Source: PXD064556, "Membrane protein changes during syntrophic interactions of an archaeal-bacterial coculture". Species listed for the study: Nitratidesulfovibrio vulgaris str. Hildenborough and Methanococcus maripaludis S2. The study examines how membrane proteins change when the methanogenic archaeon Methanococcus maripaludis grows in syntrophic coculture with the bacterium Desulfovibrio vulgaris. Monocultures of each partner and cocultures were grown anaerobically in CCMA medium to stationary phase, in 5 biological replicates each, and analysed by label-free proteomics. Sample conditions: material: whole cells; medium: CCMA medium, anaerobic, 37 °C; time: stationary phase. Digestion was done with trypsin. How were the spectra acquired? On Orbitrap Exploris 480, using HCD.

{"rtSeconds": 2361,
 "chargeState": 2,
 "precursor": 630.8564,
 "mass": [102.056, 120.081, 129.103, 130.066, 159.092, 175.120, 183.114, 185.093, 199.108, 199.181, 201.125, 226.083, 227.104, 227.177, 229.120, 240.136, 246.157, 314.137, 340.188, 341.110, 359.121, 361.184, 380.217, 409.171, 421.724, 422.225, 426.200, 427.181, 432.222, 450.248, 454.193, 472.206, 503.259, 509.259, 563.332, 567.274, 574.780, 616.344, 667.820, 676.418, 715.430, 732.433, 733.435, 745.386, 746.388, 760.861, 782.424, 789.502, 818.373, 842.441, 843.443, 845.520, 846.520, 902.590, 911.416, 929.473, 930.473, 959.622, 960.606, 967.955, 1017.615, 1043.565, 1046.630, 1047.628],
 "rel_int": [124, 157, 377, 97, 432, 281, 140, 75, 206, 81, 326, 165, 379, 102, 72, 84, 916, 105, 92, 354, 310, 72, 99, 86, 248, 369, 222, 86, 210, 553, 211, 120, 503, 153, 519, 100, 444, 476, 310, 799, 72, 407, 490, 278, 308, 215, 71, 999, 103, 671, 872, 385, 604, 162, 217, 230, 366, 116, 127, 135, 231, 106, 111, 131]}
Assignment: ENDILLIGFAR, probability 99%
Mods: none
Matched intensity: 34%
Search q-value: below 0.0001
From protein: TonB-dependent receptor protein:Formate dehydrogenase, subunit FdhD (MMP1233, Q6LXW3)
Residues: 214-224
Order not shown by the fragments: E1-N2, G8-F9
Annotation: 175.120: y1 +R | 246.157: y2 +A | 450.248: y4 +GF | 563.332: y5 +I | 676.418: y6 +L | 789.502: y7 +L | 902.590: y8 +I | 1017.615: y9 +D | 359.121: b3 +END | 472.206: b4 +I | 226.083: b2-H2O | 341.110: b3-H2O | 454.193: b4-H2O | 567.274: b5-H2O | 102.056: a1 | 120.081: imm. F